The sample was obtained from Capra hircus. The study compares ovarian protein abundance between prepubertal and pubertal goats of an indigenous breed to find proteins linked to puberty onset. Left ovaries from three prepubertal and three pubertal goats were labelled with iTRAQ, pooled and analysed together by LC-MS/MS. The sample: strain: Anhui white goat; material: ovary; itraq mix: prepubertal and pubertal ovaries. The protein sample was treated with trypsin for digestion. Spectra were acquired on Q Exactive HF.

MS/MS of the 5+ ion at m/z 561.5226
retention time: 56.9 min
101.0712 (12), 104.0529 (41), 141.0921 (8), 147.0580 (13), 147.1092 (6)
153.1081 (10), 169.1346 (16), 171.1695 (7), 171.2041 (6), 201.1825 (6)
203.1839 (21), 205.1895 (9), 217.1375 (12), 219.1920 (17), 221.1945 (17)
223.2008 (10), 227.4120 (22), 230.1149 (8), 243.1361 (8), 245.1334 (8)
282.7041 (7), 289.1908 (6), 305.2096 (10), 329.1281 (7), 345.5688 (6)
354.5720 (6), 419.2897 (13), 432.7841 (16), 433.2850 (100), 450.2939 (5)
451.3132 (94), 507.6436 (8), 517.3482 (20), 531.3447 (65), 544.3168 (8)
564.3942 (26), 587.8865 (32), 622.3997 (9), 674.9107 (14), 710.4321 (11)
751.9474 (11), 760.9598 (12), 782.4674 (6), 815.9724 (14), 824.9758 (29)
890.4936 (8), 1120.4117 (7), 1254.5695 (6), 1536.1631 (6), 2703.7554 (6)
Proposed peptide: (+304.21)-AGK(+304.21)PVIC(+71.04)ATQMLESMIK(+304.21) (confidence 90%)
Precursor error: -6.1 ppm | Matched intensity: 59% | Backbone bonds with an ion: 11 of 16 | Source protein: Pyruvate kinase (PKM, A0A452ET82) | Observed mass: 2802.577 Da
Annotated peaks: 433.2850 b3++, 451.3132 y1, 531.3447 b5++, 104.0529 imm M, 587.8865 b6++, 824.9758 b10++, 564.3942 y2, 674.9107 b7++, 815.9724 b10-H2O++, 760.9598 b9++, 101.0712 imm Q, 751.9474 b9-H2O++, 710.4321 b8++, 305.2096 tag ion, 890.4936 b11++, 282.7041 y2++, 782.4674 y4